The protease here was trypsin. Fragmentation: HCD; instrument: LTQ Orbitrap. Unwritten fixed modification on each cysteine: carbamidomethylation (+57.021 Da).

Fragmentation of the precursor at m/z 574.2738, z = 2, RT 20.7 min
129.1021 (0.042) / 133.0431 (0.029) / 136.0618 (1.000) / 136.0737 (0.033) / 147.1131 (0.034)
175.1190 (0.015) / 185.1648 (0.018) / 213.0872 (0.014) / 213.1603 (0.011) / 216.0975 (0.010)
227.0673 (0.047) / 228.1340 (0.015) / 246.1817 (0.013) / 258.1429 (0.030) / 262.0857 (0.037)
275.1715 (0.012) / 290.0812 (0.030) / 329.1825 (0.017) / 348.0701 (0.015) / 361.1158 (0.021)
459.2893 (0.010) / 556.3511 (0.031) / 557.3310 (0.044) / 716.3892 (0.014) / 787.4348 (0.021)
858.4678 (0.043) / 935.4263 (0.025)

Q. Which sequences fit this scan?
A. CEAAEQALQK, probability 99%

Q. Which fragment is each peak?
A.
y1-H2O 129.10
a1 133.04
y1 147.11
y2-NH3 258.14
a2 262.09
y2 275.17
b2 290.08
b3 361.12
y4 459.29
y6 716.39
y7 787.43
y8 858.47

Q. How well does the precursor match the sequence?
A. The calculated m/z is 574.2742, so the error is -0.8 ppm.